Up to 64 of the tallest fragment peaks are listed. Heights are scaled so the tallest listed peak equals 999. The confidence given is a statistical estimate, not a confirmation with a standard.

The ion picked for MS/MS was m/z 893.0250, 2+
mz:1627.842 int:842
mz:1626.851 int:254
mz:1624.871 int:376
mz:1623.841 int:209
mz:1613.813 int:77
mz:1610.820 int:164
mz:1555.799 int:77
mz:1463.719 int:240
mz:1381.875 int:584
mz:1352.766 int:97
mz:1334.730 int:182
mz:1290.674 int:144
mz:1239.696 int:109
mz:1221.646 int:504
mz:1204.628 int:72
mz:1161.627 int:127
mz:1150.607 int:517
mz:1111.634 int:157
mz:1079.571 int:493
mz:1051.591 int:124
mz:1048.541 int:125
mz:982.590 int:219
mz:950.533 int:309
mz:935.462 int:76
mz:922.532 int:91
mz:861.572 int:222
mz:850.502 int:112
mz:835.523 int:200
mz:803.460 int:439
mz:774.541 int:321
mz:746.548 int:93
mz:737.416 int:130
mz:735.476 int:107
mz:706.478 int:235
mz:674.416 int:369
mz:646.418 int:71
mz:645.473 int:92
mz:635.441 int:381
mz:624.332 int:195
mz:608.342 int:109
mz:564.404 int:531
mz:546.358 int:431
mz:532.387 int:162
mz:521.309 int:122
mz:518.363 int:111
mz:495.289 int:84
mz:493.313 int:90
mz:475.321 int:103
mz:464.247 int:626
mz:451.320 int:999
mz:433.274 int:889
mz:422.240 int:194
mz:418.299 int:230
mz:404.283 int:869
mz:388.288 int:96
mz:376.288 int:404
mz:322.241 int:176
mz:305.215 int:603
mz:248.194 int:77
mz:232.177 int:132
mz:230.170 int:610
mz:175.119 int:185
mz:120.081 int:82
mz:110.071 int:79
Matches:
1. [TMTpro]-QLQEFEAAIK[TMTpro] 99%
Mods: a TMTpro tag on the N-terminus and a TMTpro tag on K10 | Bonds covered: 9 of 9 | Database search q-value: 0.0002 | Protein: A-kinase anchor protein 9 (Akap9, Q70FJ1) | Location: 178-187 | Protein's organism: Mus musculus | Precursor neutral mass: 1784.035 Da
Assigned peaks: [(451.32, "y1"), (564.40, "y2"), (635.44, "y3"), (706.48, "y4"), (835.52, "y5"), (982.59, "y6"), (1111.63, "y7"), (1239.70, "y8"), (1352.77, "y9"), (433.27, "b1"), (546.36, "b2"), (674.42, "b3"), (803.46, "b4"), (950.53, "b5"), (1079.57, "b6"), (1150.61, "b7"), (1221.65, "b8"), (1334.73, "b9"), (1204.63, "b8-17"), (518.36, "a2"), (646.42, "a3"), (922.53, "a5"), (120.08, "Imm-F"), (305.22, "intact tag")]

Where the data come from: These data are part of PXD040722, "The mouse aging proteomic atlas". Organism(s): Mus musculus. Proteolysis: trypsin. The instrument was Orbitrap Fusion Lumos.